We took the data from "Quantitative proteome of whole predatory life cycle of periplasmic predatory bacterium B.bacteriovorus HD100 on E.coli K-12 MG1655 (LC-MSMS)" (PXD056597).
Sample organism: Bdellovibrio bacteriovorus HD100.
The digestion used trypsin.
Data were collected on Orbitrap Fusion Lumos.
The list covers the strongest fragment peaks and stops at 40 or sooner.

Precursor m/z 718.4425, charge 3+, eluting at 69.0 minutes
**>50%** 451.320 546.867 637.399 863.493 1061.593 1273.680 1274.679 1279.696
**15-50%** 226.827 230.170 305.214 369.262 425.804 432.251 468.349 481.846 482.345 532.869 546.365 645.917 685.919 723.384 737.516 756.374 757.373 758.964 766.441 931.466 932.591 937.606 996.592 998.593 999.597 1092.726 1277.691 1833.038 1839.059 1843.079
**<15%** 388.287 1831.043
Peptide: [TMTpro]-K[TMTpro]LIEPTPEWK[TMTpro]
How sure: very strong
Mods: a TMTpro tag on the N-terminus, a TMTpro tag on K1 and a TMTpro tag on K10
Theoretical neutral mass: 2152.3078 Da
Precursor mass error: -1.0 ppm
Bonds covered: 8 of 9
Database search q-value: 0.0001
From protein: Thioesterase (Bd3102, Q6MIP9)
Location: 119-128
Observed mass: 2152.306 Da
Residues the ladder does not order: P5-T6
Ions assigned: 451.32 [y1 +K[TMTpro]], 637.40 [y2 +W], 766.44 [y3 +E], 863.49 [y4 +P], 432.25 [y4++], 1061.59 [y6 +PT], 737.52 [b1 +[TMTpro]-K[TMTpro]], 369.26 [b1++], 425.80 [b2++ +L], 482.35 [b3++ +I], 1092.73 [b4 +E], 546.87 [b4++], 645.92 [b6++ +PT], 758.96 [b8++ +PE], 305.21 [intact tag]